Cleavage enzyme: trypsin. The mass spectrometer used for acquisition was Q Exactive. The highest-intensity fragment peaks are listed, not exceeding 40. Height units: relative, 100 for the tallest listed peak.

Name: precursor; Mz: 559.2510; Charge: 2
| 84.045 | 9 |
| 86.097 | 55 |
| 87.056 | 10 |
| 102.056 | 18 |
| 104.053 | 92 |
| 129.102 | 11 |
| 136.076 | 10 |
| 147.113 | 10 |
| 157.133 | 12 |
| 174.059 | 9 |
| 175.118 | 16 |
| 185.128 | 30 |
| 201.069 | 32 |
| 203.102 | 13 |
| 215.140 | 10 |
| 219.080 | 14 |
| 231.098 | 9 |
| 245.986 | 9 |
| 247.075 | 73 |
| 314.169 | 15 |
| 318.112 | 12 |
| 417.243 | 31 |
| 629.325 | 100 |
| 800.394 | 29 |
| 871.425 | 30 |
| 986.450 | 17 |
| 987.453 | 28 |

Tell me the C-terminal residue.
R, that is, arginine.

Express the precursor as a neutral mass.
By the relation M = (m/z − 1.00728) × 2, M is 1116.487 Da.

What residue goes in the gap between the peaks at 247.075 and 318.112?
The separation is 71.037, consistent with alanine (A) at residue mass 71.037.

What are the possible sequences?
1) MDAGNPDIER, 99%

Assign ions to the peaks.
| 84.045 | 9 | imm. E-H2O
| 86.097 | 55 | imm. L/I
| 87.056 | 10 | imm. N
| 102.056 | 18 | imm. E
| 104.053 | 92 | imm. M
| 129.102 | 11 | unassigned
| 136.076 | 10 | unassigned
| 147.113 | 10 | unassigned
| 157.133 | 12 | unassigned
| 174.059 | 9 | unassigned
| 175.118 | 16 | y1
| 185.128 | 30 | unassigned
| 201.069 | 32 | unassigned
| 203.102 | 13 | unassigned
| 215.140 | 10 | unassigned
| 219.080 | 14 | a2
| 231.098 | 9 | unassigned
| 245.986 | 9 | unassigned
| 247.075 | 73 | b2
| 314.169 | 15 | unassigned
| 318.112 | 12 | b3
| 417.243 | 31 | y3
| 629.325 | 100 | y5
| 800.394 | 29 | y7
| 871.425 | 30 | y8
| 986.450 | 17 | y9
| 987.453 | 28 | unassigned

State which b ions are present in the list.
b2 and b3.